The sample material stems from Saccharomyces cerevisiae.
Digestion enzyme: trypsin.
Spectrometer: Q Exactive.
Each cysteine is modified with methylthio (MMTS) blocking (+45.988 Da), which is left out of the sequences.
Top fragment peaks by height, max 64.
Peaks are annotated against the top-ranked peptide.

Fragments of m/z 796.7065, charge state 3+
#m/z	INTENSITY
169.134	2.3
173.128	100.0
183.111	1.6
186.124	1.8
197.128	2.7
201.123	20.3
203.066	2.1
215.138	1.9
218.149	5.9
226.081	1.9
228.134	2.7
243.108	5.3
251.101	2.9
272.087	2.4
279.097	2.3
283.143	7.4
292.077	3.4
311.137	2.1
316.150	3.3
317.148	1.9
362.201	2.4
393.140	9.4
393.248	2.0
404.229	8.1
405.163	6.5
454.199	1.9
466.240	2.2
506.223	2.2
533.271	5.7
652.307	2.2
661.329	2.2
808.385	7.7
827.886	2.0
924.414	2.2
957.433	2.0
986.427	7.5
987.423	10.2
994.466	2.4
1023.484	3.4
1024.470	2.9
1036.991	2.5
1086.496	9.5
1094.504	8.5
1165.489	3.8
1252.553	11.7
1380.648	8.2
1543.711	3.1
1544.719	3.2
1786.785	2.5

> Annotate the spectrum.
mz,ion
218.149,y2 +AK
404.229,y3 +W
533.271,y4 +E
661.329,y5 +Q
808.385,y6 +F
1023.484,y8 +SQ
1252.553,y10 +ND
1380.648,y11 +K
1543.711,y12 +Y
1036.991,y17²⁺
1094.504,y18²⁺ +D
201.123,b2 +TV
316.150,b3 +D
827.886,y13-NH3²⁺
183.111,b2-H2O
173.128,a2
203.066,int DS
228.134,int IN
243.108,int NQ
1544.719,y12 iso1

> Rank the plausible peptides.
TVDSSINQYKNDSQFQEWAK
Estimated probability: 0.99